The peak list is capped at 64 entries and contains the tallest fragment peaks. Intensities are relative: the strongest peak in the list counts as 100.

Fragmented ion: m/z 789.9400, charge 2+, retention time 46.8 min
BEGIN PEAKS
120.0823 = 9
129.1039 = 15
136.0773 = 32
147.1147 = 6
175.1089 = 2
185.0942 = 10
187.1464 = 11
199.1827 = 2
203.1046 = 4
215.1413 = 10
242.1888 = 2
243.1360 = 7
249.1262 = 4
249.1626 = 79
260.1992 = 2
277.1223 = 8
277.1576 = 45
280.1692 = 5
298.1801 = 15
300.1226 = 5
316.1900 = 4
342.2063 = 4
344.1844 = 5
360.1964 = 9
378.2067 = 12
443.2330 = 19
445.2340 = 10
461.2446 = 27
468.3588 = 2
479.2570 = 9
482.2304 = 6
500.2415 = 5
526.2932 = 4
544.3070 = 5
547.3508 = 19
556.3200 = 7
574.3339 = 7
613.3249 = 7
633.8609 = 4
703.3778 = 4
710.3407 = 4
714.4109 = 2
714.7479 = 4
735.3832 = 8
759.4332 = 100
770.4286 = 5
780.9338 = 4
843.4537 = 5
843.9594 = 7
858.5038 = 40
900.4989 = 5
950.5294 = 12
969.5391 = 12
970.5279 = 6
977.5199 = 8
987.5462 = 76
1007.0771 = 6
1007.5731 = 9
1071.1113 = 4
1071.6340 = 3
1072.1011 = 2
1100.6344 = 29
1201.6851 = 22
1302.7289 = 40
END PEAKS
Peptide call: YITTIEVPDSSILK
Assignment confidence: 99%
Could also be: none found
Chemical formula: C72H119N15O24
Source protein: DENN domain-containing protein 10 (DENND10, Q8TCE6)
Location: 70-83
Taxon: Homo sapiens
Assigned peaks: y1-H2O = 129.1039, Y immonium = 136.0773, y1 = 147.1147, internal TT-CO = 175.1089, internal TT-H2O = 185.0942, internal IT-CO = 187.1464, internal TT = 203.1046, internal IT = 215.1413, y2-H2O = 242.1888, internal IE = 243.1360, a2 = 249.1626, y2 = 260.1992, b2 = 277.1576, internal ITT-H2O = 298.1801, internal PDS = 300.1226, internal ITT = 316.1900, internal IEV = 342.2063, internal TIE = 344.1844, b3-H2O = 360.1964, b3 = 378.2067, internal TTIE = 445.2340, b4-H2O = 461.2446, b4 = 479.2570, internal PDSSI = 500.2415, y5 = 547.3508, b5-H2O = 574.3339, internal PDSSIL = 613.3249, b6-H2O = 703.3778, y7 = 759.4332, precursor-H2O++ = 780.9338, y8 = 858.5038, y9-H2O = 969.5391, y9-NH3 = 970.5279, y9 = 987.5462, y10 = 1100.6344, y11 = 1201.6851, y12 = 1302.7289

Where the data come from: Sample source (organism): Homo sapiens. Note that fragmentation was by HCD.